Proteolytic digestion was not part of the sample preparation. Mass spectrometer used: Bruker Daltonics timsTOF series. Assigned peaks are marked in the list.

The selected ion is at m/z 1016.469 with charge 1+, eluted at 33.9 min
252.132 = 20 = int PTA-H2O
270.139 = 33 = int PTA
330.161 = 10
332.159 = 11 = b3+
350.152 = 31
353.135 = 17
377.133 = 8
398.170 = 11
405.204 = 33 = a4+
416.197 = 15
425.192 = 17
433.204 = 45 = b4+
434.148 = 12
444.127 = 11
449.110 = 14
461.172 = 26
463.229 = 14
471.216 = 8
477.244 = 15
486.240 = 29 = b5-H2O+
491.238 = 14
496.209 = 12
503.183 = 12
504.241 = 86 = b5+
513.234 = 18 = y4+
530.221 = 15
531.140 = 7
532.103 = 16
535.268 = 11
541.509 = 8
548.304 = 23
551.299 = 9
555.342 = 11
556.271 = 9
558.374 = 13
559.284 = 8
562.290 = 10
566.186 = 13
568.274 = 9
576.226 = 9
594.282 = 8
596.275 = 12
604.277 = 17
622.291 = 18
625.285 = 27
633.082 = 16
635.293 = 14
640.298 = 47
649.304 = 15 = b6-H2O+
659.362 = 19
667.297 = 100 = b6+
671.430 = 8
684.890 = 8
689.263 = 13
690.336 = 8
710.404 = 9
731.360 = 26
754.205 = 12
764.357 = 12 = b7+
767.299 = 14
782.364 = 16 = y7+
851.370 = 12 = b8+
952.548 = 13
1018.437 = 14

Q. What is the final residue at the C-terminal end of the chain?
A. It is phenylalanine (F).

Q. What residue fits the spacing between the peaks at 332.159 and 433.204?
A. The separation is 101.045, consistent with threonine (T) at residue mass 101.048.

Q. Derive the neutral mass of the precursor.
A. With 1.00728 as the proton mass, (m/z − 1.00728) × 1 = 1015.462 Da.

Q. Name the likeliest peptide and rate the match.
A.
1) AYPTAYPSF: 95%

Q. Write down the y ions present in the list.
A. y4 and y7.

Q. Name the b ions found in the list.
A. b3, b4, b5, b6, b7 and b8.